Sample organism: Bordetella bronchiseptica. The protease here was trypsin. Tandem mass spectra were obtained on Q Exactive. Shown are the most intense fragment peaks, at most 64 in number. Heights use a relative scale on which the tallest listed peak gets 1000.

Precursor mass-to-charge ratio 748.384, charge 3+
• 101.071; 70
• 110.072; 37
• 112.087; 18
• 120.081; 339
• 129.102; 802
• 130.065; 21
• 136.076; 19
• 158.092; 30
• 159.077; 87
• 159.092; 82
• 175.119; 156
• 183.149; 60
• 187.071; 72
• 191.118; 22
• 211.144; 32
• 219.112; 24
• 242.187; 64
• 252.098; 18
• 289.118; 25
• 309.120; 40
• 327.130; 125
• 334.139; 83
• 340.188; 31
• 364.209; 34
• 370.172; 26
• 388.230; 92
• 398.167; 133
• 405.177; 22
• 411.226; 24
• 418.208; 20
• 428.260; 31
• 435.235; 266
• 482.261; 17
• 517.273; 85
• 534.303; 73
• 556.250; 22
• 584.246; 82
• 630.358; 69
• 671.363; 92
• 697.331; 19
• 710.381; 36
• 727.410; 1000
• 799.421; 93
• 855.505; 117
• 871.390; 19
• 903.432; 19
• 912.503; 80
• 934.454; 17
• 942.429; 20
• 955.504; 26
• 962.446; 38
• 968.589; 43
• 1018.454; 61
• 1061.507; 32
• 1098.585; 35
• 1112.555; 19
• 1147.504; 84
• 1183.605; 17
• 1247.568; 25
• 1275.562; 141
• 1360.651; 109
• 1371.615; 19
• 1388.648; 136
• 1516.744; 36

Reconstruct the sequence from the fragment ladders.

From precursor m/z 748.384 and charge 3+, the neutral mass comes to 2242.130 Da.

y-ion ladder, read starting at the C-terminus, from H2O plus a proton (19.018):
y1 175.119: +156.101 = R
y? 388.230: +213.111 = a gap consistent with G + R, or N + V
y? 517.273: +129.043 = E
y? 630.358: +113.085 = L/I
y? 727.410: +97.052 = P
y? 855.505: +128.095 = K
y? 968.589: +113.084 = L/I
Step from the last y ion to MH+: 1274.55 = a gap (residues unknown)

Series: b; read from: N-terminus; start: a proton (1.007):
b? 187.071: +186.064 = a gap consistent with W, or A + D, or E + G
b? 334.139: +147.068 = F
b? 405.177: +71.038 = A
b? 903.432: +498.255 = a gap (residues unknown)
b? 1018.454: +115.022 = D
b? 1147.504: +129.050 = E
b? 1275.562: +128.058 = Q
b? 1388.648: +113.086 = L/I
b? 1516.744: +128.096 = K

These steps get as far as <186.064>FA<498.255>DEQLKPLE<213.111>R, leaving the gaps open. L is written for L/I.

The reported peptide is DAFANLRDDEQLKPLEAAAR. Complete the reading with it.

186.064 Da is DA, whose residues add up to 186.064.
498.255 Da is NLRD, whose residues add up to 498.255.
213.111 Da is AAA, whose residues add up to 213.111.
The whole peptide comes to 2242.134 Da, against 2242.130 measured.

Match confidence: 99%
Fragment assignments:
101.071  Imm-Q
112.087  Imm-R-NH3
120.081  Imm-F
158.092  y1-NH3
159.077  a2
175.119  y1
183.149  int. PL-CO
187.071  b2
191.118  int. AF-CO
211.144  int. PL
219.112  int. AF
242.187  int. LK
334.139  b3
340.188  int. PLE
364.209  y7^2+
388.230  y4
405.177  b4
411.226  int. PLEA
428.260  y8^2+
482.261  int. PLEAA
517.273  y5
630.358  y6
710.381  y7-NH3
727.410  y7
855.505  y8
903.432  b8
955.504  y17^2+
968.589  y9
1018.454  b9
1147.504  b10
1247.568  a11
1275.562  b11
1360.651  a12
1371.615  b12-NH3
1388.648  b12
1516.744  b13